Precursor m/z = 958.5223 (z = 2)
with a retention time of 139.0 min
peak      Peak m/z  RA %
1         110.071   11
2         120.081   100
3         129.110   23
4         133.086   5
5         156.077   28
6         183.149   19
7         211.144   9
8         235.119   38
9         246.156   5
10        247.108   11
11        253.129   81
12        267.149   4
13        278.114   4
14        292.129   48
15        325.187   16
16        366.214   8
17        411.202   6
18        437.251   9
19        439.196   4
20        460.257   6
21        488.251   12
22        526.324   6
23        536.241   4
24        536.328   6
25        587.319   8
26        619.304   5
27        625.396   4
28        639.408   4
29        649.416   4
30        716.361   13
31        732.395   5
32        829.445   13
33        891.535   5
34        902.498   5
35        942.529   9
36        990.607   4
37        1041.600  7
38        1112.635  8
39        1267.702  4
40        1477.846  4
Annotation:
- y1+, 156.077
- y2+, 253.129
- y3+, 366.214
- y4+, 437.251
- y8+, 891.535
- y9+, 990.607
- y11+, 1267.702
- y13+, 1477.846
- b3+, 292.129
- b4+, 439.196
- y2-H2O+, 235.119
- a4+, 411.202
- PI-CO internal, 183.149
- PI internal, 211.144
- NY internal, 278.114
- PIN internal, 325.187
- PINY internal, 488.251
- PINYV internal, 587.319
- PINYVE internal, 716.361
- imm. H, 110.071
- imm. F, 120.081
Interpretation: SGFFPINYVEILVALPH
Certainty: firm, 99%
Modified residues: none
Monoisotopic mass: 1915.0244 Da
Error: +3.0 ppm
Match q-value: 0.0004
Organism: Homo sapiens
Neutral mass: 1915.030 Da
Termini: one end was not made by the enzyme

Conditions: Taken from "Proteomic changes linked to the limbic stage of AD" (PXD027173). Organism of origin: Homo sapiens. The peptides come from proteins digested with trypsin. Run on Q Exactive HF, fragmented with HCD.